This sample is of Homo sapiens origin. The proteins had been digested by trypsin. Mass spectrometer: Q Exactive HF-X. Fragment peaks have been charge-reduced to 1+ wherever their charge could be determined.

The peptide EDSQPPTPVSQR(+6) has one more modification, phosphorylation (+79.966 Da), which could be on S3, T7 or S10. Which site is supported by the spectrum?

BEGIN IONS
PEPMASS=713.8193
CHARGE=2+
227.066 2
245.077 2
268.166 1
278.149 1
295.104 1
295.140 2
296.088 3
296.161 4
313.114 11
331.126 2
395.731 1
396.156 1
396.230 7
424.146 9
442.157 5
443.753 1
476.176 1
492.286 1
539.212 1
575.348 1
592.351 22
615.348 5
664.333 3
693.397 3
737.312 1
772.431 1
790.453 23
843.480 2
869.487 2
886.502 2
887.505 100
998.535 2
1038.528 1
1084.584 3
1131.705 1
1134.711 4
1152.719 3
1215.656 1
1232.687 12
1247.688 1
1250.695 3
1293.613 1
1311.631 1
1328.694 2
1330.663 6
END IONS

The fragment evidence, y6 at 693.397, y7 at 790.453 and y8 at 887.505, agrees with S3 but not with T7. Judged by y5 at 592.351, y7 at 790.453 and y8 at 887.505, the fit is to S3 and not to S10. S3 is the modified position, so the peptide reads EDS(ph)QPPTPVSQR(+6).

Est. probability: 99%
Ion assignments: b2-H2O at 227.066; b2 at 245.077; internal PPT-H2O at 278.149; internal PPT at 296.161; y7++ at 395.731; y3 at 396.230; b4-H3PO4 at 442.157; internal PPTPV at 492.286; b5-H3PO4 at 539.212; y5 at 592.351; y6 at 693.397; b7-H3PO4 at 737.312; y7 at 790.453; y8-H2O at 869.487; y8 at 887.505; y9-NH3 at 998.535; y10-H3PO4 at 1084.584